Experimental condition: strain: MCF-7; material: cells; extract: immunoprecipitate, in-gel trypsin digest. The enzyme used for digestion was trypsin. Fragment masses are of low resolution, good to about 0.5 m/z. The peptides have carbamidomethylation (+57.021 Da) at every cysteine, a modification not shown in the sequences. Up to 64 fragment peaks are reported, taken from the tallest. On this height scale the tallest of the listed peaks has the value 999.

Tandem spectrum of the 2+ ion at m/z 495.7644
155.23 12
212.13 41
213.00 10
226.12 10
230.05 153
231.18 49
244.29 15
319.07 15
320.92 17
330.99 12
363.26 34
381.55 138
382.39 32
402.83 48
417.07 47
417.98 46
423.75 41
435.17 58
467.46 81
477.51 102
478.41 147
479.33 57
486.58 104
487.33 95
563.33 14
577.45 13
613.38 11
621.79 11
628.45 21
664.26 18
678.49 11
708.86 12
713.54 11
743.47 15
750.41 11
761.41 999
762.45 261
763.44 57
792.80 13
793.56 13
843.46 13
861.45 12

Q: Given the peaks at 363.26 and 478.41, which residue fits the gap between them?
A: They sit 115.15 apart, and that matches aspartate (D) (residue mass 115.03).

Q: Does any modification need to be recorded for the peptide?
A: Negative.

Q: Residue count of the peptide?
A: 9 residues long.

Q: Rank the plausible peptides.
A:
  TKPSVDSTR	99%

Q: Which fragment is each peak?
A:
  363.26 y3
  478.41 y4
  761.41 y7
  381.55 y7^2+
  230.05 b2
  628.45 b6
  212.13 b2-18
  486.58 p-18^2+
  479.33 y4 M+1
  762.45 y7 M+1

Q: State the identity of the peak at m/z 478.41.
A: m/z 478.41 = y4; the last 4 residues (DSTR), charge 1+.

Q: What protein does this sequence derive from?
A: Arf-GAP with GTPase, ANK repeat and PH domain-containing protein 1 (AGAP1, Q9UPQ3), residues 697 to 705.

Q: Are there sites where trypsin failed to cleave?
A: It has none.

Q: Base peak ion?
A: The peak at m/z 761.41 is assigned to y7, which represents the last 7 residues (PSVDSTR), charge 1+.